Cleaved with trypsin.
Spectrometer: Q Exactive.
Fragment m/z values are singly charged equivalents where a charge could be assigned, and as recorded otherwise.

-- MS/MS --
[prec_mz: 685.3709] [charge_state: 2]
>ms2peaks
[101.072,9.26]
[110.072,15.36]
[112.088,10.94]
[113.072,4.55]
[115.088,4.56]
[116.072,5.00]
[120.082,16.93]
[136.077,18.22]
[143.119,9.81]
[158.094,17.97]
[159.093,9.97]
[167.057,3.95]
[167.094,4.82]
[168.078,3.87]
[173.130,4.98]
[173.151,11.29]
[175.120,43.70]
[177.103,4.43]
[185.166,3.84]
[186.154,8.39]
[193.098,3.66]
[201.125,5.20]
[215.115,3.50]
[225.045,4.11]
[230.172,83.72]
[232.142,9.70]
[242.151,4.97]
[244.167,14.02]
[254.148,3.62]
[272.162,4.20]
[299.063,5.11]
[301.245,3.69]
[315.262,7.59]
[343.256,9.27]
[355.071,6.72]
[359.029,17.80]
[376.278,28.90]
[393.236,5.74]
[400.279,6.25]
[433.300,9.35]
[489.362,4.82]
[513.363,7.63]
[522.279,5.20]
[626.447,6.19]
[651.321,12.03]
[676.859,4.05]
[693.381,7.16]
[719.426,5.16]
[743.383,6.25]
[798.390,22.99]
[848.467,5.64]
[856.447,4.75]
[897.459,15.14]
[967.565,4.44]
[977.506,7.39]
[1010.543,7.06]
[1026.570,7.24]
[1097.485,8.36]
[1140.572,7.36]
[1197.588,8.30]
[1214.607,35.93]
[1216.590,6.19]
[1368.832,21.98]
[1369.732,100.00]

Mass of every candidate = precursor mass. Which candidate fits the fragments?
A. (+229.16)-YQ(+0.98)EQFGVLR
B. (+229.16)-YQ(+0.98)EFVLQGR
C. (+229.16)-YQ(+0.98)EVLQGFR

Final answer: B, (+229.16)-YQ(+0.98)EFVLQGR. b and y ions matched to peaks: 7 for A, 11 for B and 7 for C.

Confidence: 99%
Peaks accounted for: [(101.072, "Q immonium"), (112.088, "R-NH3 immonium"), (120.082, "F immonium"), (136.077, "Y immonium"), (158.094, "y1-NH3"), (175.120, "y1"), (215.115, "y2-NH3"), (230.172, "whole tag"), (232.142, "y2"), (393.236, "b1"), (522.279, "b2"), (651.321, "b3"), (676.859, "precursor-NH3^2+"), (719.426, "y6"), (798.390, "b4"), (848.467, "y7"), (897.459, "b5"), (977.506, "y8"), (1010.543, "b6"), (1369.732, "precursor")]